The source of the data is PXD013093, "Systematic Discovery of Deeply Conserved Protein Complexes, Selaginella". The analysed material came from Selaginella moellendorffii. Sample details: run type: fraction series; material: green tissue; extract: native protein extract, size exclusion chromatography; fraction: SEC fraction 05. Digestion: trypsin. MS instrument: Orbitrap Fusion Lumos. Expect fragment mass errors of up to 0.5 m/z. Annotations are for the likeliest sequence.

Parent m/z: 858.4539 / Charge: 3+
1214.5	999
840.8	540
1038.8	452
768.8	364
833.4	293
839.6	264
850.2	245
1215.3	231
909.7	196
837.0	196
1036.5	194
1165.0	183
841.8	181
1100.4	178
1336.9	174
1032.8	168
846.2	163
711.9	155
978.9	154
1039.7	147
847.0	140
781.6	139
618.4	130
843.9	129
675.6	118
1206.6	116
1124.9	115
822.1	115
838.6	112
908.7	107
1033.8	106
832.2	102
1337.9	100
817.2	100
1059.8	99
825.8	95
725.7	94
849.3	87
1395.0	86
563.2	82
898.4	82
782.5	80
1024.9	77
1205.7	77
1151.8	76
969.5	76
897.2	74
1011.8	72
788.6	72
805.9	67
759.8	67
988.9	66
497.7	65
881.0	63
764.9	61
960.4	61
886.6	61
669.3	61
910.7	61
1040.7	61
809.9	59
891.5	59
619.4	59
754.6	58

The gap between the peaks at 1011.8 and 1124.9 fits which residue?
Subtraction gives 113.1, which matches the residue mass of leucine or isoleucine (L/I) (113.1).

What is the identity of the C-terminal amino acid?
Lysine, K.

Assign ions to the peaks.
1214.5 b21++, 1038.8 y8, 768.8 b14++, 833.4 b15++, 909.7 y7, 1036.5 b18++, 1165.0 b20++, 1100.4 b19++, 1336.9 y11, 978.9 b17++, 1039.7 y8 M+1, 781.6 y6, 618.4 y5, 1124.9 b10, 838.6 y14++, 1337.9 y11 M+1, 725.7 y12++, 563.2 b10++, 782.5 y6 M+1, 1151.8 y9, 897.2 b16++, 1011.8 b9, 759.8 b14-H2O++, 669.3 y11++, 910.7 y7 M+1, 891.5 y7-H2O, 619.4 y5 M+1

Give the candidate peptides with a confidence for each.
IRPDEISSIILGQIEQYDQEVK
Confidence: 99%

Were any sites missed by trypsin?
No.

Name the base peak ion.
mz=1214.5; ion=b21++; description=the first 21 residues (IRPDEISSIILGQIEQYDQEV), charge 2+

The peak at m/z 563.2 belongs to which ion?
Peak at m/z 563.2, assigned b10++: the first 10 residues (IRPDEISSII), charge 2+.

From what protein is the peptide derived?
ATP synthase subunit alpha (atpA, C7B2E9), residues 4 to 25.